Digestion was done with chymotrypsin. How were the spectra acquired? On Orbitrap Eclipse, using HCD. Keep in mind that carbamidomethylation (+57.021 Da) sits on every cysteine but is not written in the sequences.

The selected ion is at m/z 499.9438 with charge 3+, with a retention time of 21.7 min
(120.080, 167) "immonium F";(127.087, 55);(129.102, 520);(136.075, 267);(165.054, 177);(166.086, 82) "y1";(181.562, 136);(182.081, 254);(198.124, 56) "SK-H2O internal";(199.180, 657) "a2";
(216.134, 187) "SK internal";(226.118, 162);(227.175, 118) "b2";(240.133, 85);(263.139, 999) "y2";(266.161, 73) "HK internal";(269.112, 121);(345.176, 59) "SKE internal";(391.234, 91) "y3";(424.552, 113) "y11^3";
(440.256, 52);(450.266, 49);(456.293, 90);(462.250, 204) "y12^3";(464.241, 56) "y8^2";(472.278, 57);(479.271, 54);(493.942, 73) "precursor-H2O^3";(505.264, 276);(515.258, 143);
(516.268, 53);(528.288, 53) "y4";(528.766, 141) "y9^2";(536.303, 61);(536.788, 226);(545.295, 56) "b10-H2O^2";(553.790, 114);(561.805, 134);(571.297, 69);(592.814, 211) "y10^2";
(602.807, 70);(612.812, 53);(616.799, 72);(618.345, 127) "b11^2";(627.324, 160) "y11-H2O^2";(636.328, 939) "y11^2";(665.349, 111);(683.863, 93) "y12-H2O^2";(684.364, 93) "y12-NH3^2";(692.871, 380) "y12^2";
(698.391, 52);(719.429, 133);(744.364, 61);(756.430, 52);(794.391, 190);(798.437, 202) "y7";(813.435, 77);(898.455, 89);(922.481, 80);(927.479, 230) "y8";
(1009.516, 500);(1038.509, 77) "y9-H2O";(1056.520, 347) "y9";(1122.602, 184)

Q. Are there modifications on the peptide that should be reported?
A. Negative.

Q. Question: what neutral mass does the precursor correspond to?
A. 1496.810 Da, obtained as 3 × (m/z − 1.00728).

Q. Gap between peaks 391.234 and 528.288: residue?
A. Taking the difference yields 137.054, in agreement with histidine (H), residue mass 137.059.

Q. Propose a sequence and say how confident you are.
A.
1. ILSKEEGGRHKPF, probability 99%